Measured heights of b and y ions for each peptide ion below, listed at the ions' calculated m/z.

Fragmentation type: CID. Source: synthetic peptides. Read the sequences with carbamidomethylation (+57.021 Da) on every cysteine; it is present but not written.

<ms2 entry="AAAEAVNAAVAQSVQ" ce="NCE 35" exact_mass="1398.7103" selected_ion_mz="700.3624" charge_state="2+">
<mz>868.452 532.273 887.458 1253.648 513.267 1067.548 769.384 631.341 939.489 461.235 627.310 333.177 773.415 1057.564 986.527 1154.580 414.198 343.161 246.145 1186.606 214.119 1257.643</mz>
<h>999 863 450 344 316 310 309 295 213 153 149 114 97 88 72 65 56 45 37 21 7 2</h>
<ann>"b10+" "y5+" "y9+" "b14+" "b6+" "b12+" "b9+" "y6+" "b11+" "y4+" "b7+" "y3+" "y8+" "y11+" "y10+" "b13+" "b5+" "b4+" "y2+" "y12+" "b3+" "y13+"</ann>
</ms2>

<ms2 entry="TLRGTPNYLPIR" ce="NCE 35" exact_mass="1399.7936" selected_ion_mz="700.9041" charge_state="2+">
<mz>1016.552 872.499 1030.568 661.403 1226.689 385.256 903.468 593.838 973.547 371.240 498.340 740.405 650.380 529.309 452.238 775.446 626.362 428.262 508.780 370.706 557.306 215.139 487.277 1113.605 288.203 436.753 313.685 388.227 1186.669</mz>
<h>999 996 895 501 367 315 256 203 200 191 159 144 124 80 72 49 45 40 35 31 31 29 21 19 18 18 8 8 7</h>
<ann>"b9+" "y7+" "y9+" "y5+" "b11+" "y3+" "b8+" "y10++" "y8+" "b3+" "y4+" "b7+" "y11++" "b5+" "b8++" "y6+" "b6+" "b4+" "b9++" "b7++" "b10++" "b2+" "y8++" "b10+" "y2+" "y7++" "b6++" "y6++" "y10+"</ann>
</ms2>

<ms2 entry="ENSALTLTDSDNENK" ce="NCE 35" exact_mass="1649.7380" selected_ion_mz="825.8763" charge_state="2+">
<mz>922.375 1136.507 1035.459 706.300 1249.591 504.241 515.246 729.378 619.268 616.294 945.452 1320.628 261.156 1407.660 1147.511 1390.597 390.198 402.162 704.334 1504.640 1032.484 660.818 1261.554 331.125 244.093 761.355 625.299 568.757 830.425 821.327 518.233 411.167 1521.703</mz>
<h>999 845 562 278 248 127 123 101 85 82 70 45 44 42 38 38 32 30 29 24 23 17 16 14 13 13 12 6 4 4 3 2 1</h>
<ann>"y8+" "y10+" "y9+" "y6+" "y11+" "y4+" "b5+" "b7+" "y5+" "b6+" "b9+" "y12+" "y2+" "y13+" "b11+" "b13+" "y3+" "b4+" "y13++" "b14+" "b10+" "y12++" "b12+" "b3+" "b2+" "y14++" "y11++" "y10++" "b8+" "y7+" "y9++" "y7++" "y14+"</ann>
</ms2>

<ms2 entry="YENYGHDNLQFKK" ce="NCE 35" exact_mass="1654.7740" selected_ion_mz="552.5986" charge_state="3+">
<mz>682.341 543.788 746.863 625.320 293.113 515.277 389.235 777.462 422.276 764.300 440.167 407.156 755.341 879.327 446.748 892.489 663.419 570.219 617.760 275.208 497.188 382.654 627.241 1086.569 332.213 1381.581 993.370 1234.512 1106.454 1029.548 1363.675 550.335 1249.632 553.731</mz>
<h>999 398 249 124 116 46 29 26 25 23 19 19 17 16 15 14 14 13 12 11 10 8 8 7 6 6 4 4 3 1 1 1 1 1</h>
<ann>"y11++" "y9++" "y12++" "y10++" "b2+" "y8++" "y6++" "y6+" "y3+" "b6+" "b7++" "b3+" "b12++" "b7+" "y7++" "y7+" "y5+" "b4+" "b10++" "y2+" "b8++" "b6++" "b5+" "y9+" "y5++" "b11+" "b8+" "b10+" "b9+" "y8+" "y11+" "y4+" "y10+" "b9++"</ann>
</ms2>

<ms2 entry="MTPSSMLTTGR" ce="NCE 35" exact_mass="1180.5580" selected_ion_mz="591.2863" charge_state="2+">
<mz>475.242 949.477 950.432 233.095 434.236 547.320 525.766 765.392 748.337 678.360 852.424 333.188 417.180 635.253 849.384 504.212 1050.525 232.140 1007.454 330.148 175.119 383.200 274.164</mz>
<h>999 201 85 43 40 35 26 26 19 18 15 15 10 9 8 7 6 5 4 4 3 3 2</h>
<ann>"y9++" "y9+" "b9+" "b2+" "y4+" "y5+" "y10++" "y7+" "b7+" "y6+" "y8+" "y3+" "b4+" "b6+" "b8+" "b5+" "y10+" "y2+" "b10+" "b3+" "y1+" "y7++" "y5++"</ann>
</ms2>

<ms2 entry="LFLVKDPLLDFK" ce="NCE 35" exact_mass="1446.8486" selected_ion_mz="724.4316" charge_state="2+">
<mz>975.551 732.429 847.456 1154.682 716.434 1074.619 594.355 374.244 294.181 261.160 667.890 1187.703 473.312 1039.655 409.208 488.279 1301.750 537.813 522.292 926.571 601.407 635.376 813.487 651.379 1334.772 424.232 358.721 407.247</mz>
<h>999 964 788 669 545 492 448 415 407 390 283 226 166 159 116 108 95 90 90 67 54 22 16 12 4 2 2 1</h>
<ann>"y8+" "y6+" "y7+" "b10+" "b6+" "y9+" "y10++" "b3+" "y2+" "b2+" "y11++" "y10+" "b4+" "b9+" "y3+" "y8++" "b11+" "y9++" "y4+" "b8+" "b5+" "y5+" "b7+" "b11++" "y11+" "y7++" "b6++" "b7++"</ann>
</ms2>

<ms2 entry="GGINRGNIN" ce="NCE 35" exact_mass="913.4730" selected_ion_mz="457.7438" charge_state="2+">
<mz>782.427 669.343 391.717 246.145 133.061 687.353 400.722 498.278 417.209 228.134 573.310 555.300 429.233 360.188 335.175 342.177 800.437 344.180 278.154 287.159 249.643</mz>
<h>999 281 175 162 142 139 95 86 64 49 41 33 24 23 21 12 8 4 2 1 1</h>
<ann>"b8+" "b7+" "b8++" "y2+" "y1+" "y6+" "y7++" "b5+" "y4+" "b3+" "y5+" "b6+" "y8++" "y3+" "b7++" "b4+" "y7+" "y6++" "b6++" "y5++" "b5++"</ann>
</ms2>